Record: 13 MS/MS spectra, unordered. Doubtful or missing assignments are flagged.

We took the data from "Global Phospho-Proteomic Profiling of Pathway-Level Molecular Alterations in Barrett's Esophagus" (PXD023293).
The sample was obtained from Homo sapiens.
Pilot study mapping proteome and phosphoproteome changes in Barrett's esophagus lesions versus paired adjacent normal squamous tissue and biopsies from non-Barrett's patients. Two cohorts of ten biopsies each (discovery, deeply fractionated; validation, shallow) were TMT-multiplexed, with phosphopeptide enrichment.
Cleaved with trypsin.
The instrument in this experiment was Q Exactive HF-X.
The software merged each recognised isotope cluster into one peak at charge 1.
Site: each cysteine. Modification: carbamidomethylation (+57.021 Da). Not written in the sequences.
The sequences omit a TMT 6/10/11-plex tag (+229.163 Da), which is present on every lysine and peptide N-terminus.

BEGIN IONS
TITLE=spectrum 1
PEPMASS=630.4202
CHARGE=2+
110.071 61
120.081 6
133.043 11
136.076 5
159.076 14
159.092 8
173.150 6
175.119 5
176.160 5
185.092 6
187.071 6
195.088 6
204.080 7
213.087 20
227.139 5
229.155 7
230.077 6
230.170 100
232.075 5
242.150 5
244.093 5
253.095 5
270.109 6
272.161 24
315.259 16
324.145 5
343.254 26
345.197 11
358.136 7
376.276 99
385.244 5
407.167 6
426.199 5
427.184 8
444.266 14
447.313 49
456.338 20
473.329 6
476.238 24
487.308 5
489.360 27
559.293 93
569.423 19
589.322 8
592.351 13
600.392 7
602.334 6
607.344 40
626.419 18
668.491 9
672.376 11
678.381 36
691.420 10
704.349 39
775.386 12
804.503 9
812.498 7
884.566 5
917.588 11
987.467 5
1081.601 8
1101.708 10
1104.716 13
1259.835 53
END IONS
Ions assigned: 376.276 is y1, 592.351 is y3, 691.420 is y4, 804.503 is y5, 917.588 is y6, 343.254 is b1, 456.338 is b2, 569.423 is b3, 668.491 is b4, 884.566 is b6, 315.259 is a1, 1259.835 is precursor, 230.170 is tag ion
Candidates, best first:
1. ILLVTDK (almost certain, 98%)
Matched intensity: 35%
Protein: Tumor protein p63-regulated gene 1 protein (TPRG1, Q6ZUI0)
Taxon: Homo sapiens

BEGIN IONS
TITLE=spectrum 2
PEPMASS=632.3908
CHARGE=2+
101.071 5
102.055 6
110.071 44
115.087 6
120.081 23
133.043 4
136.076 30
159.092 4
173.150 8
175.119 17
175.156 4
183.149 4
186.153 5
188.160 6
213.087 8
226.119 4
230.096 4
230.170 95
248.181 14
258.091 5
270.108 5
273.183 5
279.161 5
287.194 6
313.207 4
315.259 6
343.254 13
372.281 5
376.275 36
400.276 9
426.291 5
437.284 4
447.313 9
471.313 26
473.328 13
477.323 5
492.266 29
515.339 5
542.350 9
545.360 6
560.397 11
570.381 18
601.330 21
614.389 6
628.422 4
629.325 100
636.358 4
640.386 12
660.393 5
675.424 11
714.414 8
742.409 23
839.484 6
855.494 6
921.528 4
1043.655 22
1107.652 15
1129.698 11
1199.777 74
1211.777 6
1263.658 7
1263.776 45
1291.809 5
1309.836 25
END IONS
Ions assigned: 376.275 is y1, 636.358 is y3, 921.528 is y6, 343.254 is b1, 515.339 is b3, 628.422 is b4, 426.291 is b2-H2O, 315.259 is a1, 1263.776 is precursor, 102.055 is imm E, 230.170 is tag ion
Candidates, best first:
1. LTAIMEK (highly likely, 85%)
Matched intensity: 23%
Protein: StAR-related lipid transfer protein 13 (STARD13, Q9Y3M8)
Taxon: Homo sapiens

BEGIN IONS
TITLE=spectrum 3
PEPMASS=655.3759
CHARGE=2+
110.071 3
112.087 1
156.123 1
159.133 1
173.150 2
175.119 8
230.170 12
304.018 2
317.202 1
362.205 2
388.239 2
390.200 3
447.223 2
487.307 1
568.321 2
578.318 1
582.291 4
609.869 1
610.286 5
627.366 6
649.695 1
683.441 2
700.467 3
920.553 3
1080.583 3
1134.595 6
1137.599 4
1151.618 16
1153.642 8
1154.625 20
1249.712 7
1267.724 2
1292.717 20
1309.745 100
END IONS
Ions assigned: 175.119 is y1, 700.467 is y4, 920.553 is y6, 390.200 is b1, 447.223 is b2, 610.286 is b3, 568.321 is b6^2, 683.441 is y4-NH3, 362.205 is a1, 582.291 is a3, 1309.745 is precursor, 112.087 is imm R-NH3, 230.170 is tag ion
Candidates, best first:
1. CGYPAKR (highly likely, 90%)
Matched intensity: 58%
Protein: Large ribosomal subunit protein eL37 (RPL37, P61927)
Taxon: Homo sapiens

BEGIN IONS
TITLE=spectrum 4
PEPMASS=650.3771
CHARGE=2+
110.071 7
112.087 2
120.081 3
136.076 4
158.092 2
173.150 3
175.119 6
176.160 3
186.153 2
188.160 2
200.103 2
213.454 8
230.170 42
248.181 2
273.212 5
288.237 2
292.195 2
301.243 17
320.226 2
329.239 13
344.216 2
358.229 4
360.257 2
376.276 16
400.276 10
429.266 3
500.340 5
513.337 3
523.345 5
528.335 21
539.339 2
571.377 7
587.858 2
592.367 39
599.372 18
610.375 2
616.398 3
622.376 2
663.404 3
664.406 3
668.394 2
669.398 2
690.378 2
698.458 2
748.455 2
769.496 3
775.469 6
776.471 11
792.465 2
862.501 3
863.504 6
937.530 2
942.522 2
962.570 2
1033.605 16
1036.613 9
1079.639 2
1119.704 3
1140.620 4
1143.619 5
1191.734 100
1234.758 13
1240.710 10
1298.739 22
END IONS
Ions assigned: 376.276 is y1, 539.339 is y2, 610.375 is y3, 942.522 is y6, 358.229 is b1, 429.266 is b2, 690.378 is b4, 592.367 is y3-H2O, 120.081 is imm F, 136.076 is imm Y, 230.170 is tag ion
Candidates, best first:
1. QAFNAYK (highly likely, 90%)
Matched intensity: 23%

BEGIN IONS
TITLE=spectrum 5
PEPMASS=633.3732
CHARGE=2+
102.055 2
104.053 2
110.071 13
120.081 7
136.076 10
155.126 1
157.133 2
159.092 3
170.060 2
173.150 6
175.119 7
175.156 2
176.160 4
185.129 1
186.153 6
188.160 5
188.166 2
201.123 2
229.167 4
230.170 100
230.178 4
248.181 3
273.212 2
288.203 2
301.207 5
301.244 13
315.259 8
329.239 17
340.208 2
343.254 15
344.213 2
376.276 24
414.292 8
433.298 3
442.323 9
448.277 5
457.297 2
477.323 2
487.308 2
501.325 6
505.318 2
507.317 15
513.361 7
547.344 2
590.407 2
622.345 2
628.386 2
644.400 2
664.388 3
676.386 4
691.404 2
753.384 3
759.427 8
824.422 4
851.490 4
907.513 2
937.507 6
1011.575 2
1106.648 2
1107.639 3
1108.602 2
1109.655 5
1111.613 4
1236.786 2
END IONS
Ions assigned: 376.276 is y1, 507.317 is y2, 622.345 is y3, 753.384 is y4, 824.422 is y5, 937.507 is y6, 329.239 is b1, 442.323 is b2, 513.361 is b3, 644.400 is b4, 759.427 is b5, 301.244 is a1, 104.053 is imm M, 230.170 is tag ion
Candidates, best first:
1. VLAMDMK (almost certain, 99%)
Matched intensity: 52%
Protein: Bifunctional epoxide hydrolase 2 (EPHX2, P34913)
Taxon: Homo sapiens

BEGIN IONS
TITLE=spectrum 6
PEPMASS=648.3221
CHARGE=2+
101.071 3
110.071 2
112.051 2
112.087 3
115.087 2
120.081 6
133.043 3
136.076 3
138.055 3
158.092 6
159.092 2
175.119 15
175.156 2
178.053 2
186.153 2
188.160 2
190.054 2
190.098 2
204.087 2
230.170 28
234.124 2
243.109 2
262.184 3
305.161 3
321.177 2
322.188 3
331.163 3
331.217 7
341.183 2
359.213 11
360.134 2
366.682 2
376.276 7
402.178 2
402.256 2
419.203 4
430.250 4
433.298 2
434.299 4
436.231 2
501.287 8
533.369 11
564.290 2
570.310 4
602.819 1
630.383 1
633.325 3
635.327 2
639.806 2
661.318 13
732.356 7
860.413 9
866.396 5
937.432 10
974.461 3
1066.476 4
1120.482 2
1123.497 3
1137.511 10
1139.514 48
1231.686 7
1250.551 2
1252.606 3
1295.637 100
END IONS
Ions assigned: 175.119 is y1, 322.188 is y2, 436.231 is y3, 564.290 is y4, 635.327 is y5, 866.396 is y7, 937.432 is y8, 359.213 is b1, 430.250 is b2, 501.287 is b3, 661.318 is b4, 732.356 is b5, 860.413 is b6, 974.461 is b7, 158.092 is y1-NH3, 305.161 is y2-NH3, 419.203 is y3-NH3, 331.217 is a1, 402.256 is a2, 633.325 is a4, 639.806 is precursor-NH3^2, 1295.637 is precursor, 360.134 is internal-CAQ, 101.071 is imm Q, 112.087 is imm R-NH3, 120.081 is imm F, 133.043 is imm C(cam), 230.170 is tag ion
Candidates, best first:
1. EAACAQNFR (almost certain, 99%)
Matched intensity: 64%
Protein: Atypical kinase COQ8B, mitochondrial (COQ8B, Q96D53)
Taxon: Homo sapiens

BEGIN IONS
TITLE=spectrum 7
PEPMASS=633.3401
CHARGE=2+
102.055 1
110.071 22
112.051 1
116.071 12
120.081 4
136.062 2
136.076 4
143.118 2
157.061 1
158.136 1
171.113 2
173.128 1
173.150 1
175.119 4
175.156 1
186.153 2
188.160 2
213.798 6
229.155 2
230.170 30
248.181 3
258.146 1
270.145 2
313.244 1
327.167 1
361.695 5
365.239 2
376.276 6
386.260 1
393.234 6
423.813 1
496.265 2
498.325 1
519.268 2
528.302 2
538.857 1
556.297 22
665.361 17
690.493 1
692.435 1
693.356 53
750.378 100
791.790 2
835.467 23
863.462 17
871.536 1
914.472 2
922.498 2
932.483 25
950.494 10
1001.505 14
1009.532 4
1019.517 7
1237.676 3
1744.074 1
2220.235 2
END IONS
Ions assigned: 116.071 is y1, 229.155 is y2, 393.234 is b1, 556.297 is b2, 693.356 is b3, 750.378 is b4, 863.462 is b5, 950.494 is b6, 519.268 is b7^2, 932.483 is b6-H2O, 1019.517 is b7-H2O, 365.239 is a1, 528.302 is a2, 665.361 is a3, 835.467 is a5, 922.498 is a6, 143.118 is internal-GL-CO, 171.113 is internal-GL, 258.146 is internal-GLS, 110.071 is imm H, 136.076 is imm Y, 230.170 is tag ion
Candidates, best first:
1. YYHGLSSLP (almost certain, 99%)
Matched intensity: 81%
Protein: Coiled-coil-helix-coiled-coil-helix domain-containing protein 10, mitochondrial (CHCHD10, Q8WYQ3)
Taxon: Homo sapiens

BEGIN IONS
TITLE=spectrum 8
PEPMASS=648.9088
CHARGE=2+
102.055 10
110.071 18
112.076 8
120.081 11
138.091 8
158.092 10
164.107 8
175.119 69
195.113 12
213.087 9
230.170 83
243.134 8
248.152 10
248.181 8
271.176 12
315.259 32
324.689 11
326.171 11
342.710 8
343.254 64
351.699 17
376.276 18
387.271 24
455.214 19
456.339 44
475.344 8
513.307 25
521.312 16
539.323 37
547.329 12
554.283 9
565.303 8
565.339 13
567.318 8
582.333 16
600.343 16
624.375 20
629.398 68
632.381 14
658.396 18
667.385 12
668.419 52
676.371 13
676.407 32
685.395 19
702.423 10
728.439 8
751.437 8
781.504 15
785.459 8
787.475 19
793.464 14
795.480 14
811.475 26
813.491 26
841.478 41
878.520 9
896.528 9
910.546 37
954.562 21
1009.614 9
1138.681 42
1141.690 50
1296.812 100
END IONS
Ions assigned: 175.119 is y1, 387.271 is y3, 629.398 is y5, 841.478 is y7, 954.562 is y8, 343.254 is b1, 456.339 is b2, 668.419 is b4, 781.504 is b5, 910.546 is b6, 1009.614 is b7, 158.092 is y1-NH3, 271.176 is y2-NH3, 315.259 is a1, 1296.812 is precursor, 326.171 is internal-LPD, 455.214 is internal-PDLE, 554.283 is internal-PDLEV, 102.055 is imm E, 230.170 is tag ion
Candidates, best first:
1. LLPDLEVLR (almost certain, 99%)
Matched intensity: 52%
Protein: Envoplakin (EVPL, Q92817)
Taxon: Homo sapiens

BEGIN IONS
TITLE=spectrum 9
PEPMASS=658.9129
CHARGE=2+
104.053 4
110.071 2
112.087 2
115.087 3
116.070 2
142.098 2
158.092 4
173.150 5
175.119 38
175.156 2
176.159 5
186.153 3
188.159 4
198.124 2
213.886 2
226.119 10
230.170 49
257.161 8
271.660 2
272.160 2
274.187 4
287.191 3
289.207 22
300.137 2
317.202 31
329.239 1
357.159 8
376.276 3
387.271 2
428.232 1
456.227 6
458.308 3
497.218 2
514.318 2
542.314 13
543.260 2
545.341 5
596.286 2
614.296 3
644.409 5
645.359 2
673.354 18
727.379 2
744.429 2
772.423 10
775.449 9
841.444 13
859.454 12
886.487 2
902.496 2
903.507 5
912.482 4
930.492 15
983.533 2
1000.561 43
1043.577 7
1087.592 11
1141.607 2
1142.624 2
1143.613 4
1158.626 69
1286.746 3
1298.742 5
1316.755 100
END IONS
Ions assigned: 376.276 is y1, 329.239 is b1, 230.170 is tag ion
Candidates, best first:
1. VLEEQLK (about even, 40%)
2. VARSATARVR selected as M+1 (less likely, 5%)
The evidence is split between these peptides.

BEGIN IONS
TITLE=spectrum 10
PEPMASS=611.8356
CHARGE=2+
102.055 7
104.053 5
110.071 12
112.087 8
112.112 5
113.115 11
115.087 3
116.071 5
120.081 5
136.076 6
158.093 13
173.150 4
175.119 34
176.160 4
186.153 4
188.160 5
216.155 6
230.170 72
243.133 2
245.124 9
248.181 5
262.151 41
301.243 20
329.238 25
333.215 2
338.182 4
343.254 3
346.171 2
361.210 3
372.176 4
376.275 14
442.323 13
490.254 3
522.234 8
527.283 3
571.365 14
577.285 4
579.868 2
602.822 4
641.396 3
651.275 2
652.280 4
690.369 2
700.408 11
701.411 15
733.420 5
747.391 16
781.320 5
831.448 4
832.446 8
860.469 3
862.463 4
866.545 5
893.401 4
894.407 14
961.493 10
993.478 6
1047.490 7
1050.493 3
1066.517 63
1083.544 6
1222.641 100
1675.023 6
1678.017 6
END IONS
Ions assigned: 175.119 is y1, 262.151 is y2, 733.420 is y7, 862.463 is y8, 361.210 is b1, 490.254 is b2, 577.285 is b3, 690.369 is b4, 747.391 is b5, 860.469 is b6, 158.093 is y1-NH3, 245.124 is y2-NH3, 346.171 is y3-NH3, 333.215 is a1, 102.055 is imm E, 104.053 is imm M, 112.087 is imm R-NH3, 230.170 is tag ion
Candidates, best first:
1. MESLGITSR (almost certain, 99%)
Matched intensity: 33%
Protein: Complement component C8 alpha chain (C8A, P07357)
Taxon: Homo sapiens

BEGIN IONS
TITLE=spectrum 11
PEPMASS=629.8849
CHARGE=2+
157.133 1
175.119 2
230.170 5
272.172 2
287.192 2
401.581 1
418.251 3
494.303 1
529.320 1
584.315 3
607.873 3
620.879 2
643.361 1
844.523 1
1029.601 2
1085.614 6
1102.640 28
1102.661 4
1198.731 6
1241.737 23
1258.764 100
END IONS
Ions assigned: 175.119 is y1, 272.172 is y2, 844.523 is y6, 287.192 is b1, 494.303 is b6^2, 620.879 is precursor-H2O^2, 1258.764 is precursor, 230.170 is tag ion
Candidates, best first:
1. GQGTGKPR (highly likely, 90%)
Matched intensity: 58%
Protein: NADPH:adrenodoxin oxidoreductase, mitochondrial (FDXR, P22570)
Taxon: Homo sapiens

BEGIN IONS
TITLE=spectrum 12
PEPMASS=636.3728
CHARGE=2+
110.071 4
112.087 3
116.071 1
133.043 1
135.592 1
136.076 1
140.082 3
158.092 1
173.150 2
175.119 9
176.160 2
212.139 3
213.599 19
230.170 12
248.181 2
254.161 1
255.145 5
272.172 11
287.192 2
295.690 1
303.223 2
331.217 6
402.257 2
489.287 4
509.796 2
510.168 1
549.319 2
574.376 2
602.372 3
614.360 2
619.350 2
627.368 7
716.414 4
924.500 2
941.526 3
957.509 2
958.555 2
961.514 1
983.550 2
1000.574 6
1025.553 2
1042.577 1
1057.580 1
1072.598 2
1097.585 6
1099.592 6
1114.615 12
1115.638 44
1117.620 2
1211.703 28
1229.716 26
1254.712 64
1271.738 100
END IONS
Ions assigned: 175.119 is y1, 272.172 is y2, 941.526 is y8, 331.217 is b1, 402.257 is b2, 489.287 is b3, 602.372 is b4, 716.414 is b5, 1000.574 is b7, 549.319 is b8^2, 158.092 is y1-NH3, 254.161 is y2-H2O, 255.145 is y2-NH3, 924.500 is y8-NH3, 983.550 is b7-NH3, 303.223 is a1, 574.376 is a4, 627.368 is precursor-H2O^2, 1271.738 is precursor, 112.087 is imm R-NH3, 230.170 is tag ion
Candidates, best first:
1. TASLNQRPR (almost certain, 99%)
Matched intensity: 43%
Protein: Abl interactor 1 (ABI1, Q8IZP0)
Taxon: Homo sapiens

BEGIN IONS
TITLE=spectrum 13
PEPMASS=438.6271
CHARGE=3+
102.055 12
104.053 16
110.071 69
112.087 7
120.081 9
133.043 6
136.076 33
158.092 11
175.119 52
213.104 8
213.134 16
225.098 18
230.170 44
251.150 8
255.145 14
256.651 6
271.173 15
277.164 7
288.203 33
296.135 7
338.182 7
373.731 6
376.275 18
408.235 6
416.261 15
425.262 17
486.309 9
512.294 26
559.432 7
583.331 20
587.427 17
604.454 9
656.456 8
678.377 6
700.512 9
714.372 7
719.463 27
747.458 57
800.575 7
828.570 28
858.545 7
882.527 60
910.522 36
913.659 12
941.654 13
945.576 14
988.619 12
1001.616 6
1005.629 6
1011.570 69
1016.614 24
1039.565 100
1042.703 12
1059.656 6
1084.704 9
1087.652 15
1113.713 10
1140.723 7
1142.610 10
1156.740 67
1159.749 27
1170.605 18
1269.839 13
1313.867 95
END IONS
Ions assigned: 175.119 is y1, 700.512 is b2, 828.570 is b3, 941.654 is b4, 1042.703 is b5, 158.092 is y1-NH3, 255.145 is y2-NH3, 800.575 is a3, 913.659 is a4, 1313.867 is precursor, 112.087 is imm R-NH3, 230.170 is tag ion
Candidates, best first:
1. LKQITPR (highly likely, 90%)
Matched intensity: 23%
Protein: Acyl-coenzyme A thioesterase 11 (ACOT11, Q8WXI4)
Taxon: Homo sapiens